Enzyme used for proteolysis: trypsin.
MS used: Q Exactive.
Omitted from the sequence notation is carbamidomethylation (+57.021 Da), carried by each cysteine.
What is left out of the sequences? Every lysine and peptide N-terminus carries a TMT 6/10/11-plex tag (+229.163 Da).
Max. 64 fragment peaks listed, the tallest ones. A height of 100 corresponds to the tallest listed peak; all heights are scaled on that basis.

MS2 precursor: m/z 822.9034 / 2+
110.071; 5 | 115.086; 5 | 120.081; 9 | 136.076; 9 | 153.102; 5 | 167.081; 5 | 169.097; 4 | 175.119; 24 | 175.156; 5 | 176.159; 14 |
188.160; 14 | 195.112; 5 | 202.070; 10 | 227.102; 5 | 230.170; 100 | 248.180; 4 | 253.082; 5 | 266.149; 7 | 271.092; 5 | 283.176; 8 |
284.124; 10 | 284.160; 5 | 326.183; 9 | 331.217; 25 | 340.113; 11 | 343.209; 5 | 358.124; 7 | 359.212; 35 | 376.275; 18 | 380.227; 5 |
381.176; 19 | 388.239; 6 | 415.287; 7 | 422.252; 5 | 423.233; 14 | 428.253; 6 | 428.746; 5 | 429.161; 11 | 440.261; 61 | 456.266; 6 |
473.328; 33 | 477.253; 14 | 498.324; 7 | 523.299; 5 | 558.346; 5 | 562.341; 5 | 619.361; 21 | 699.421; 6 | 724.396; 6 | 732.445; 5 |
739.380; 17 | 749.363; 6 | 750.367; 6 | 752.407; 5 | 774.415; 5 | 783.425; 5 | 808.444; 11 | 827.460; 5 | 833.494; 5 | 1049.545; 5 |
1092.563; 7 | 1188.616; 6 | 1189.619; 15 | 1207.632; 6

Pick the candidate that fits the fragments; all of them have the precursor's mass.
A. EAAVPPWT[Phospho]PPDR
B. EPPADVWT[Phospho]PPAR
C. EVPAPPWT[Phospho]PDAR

B (EPPADVWT[Phospho]PPAR).

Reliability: 0.99
Assigned peaks: 175.119 -> y(1) | 230.170 -> intact tag | 266.149 -> int(PPA) | 284.124 -> int(PAD) | 326.183 -> y(3)-17 | 331.217 -> a(1) | 343.209 -> y(3) | 359.212 -> b(1) | 381.176 -> int(PPAD) | 422.252 -> y(4)-18 | 423.233 -> y(4)-17 | 440.261 -> y(4) | 456.266 -> b(2) | 523.299 -> y(5)-98 | 739.380 -> b(5) | 808.444 -> y(7)-98 | 1188.616 -> y(11)-98